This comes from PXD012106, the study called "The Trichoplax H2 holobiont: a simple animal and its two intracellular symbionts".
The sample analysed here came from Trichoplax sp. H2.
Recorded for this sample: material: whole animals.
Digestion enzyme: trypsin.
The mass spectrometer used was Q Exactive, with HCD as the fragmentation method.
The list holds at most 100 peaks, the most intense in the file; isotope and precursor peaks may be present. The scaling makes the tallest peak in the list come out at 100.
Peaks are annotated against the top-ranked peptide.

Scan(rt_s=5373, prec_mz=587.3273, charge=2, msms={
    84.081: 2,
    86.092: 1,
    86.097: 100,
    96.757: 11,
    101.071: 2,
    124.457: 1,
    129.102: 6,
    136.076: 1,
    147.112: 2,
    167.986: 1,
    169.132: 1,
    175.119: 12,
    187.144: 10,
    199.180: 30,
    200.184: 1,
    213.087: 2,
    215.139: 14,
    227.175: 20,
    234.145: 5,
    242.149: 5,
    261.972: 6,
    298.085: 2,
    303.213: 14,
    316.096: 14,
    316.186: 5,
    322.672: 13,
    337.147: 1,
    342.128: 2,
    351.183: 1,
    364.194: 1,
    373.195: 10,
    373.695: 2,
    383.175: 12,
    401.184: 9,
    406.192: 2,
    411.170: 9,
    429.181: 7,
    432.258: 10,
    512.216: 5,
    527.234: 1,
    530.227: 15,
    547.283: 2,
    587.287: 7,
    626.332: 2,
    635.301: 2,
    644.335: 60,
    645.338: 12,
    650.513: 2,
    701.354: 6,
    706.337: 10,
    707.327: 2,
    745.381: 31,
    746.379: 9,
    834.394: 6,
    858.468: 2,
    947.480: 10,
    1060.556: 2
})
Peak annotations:
mz,ion
147.112,y1 +K
234.145,y2 +S
406.192,y4 +GD
635.301,y6 +TQ
706.337,y7 +A
834.394,y8 +Q
947.480,y9 +L
1060.556,y10 +I
227.175,b2 +II
129.102,y1-H2O
199.180,a2
84.081,immonium K-NH3
86.097,immonium L/I
101.071,immonium Q
200.184,a2 13C
Peptide call: IILQATQGDSK
Confidence: 0.99
Modified residues: none; Chemical formula: C50H88N14O18; Calculated monoisotopic mass: 1172.6401 Da; Precursor mass error: -0.0 ppm; Matched intensity: 38%; Cleavages seen: 8 of 10; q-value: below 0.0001; Precursor neutral mass: 1172.640 Da; Order not fixed by the main ion series: T6-Q7, G8-D9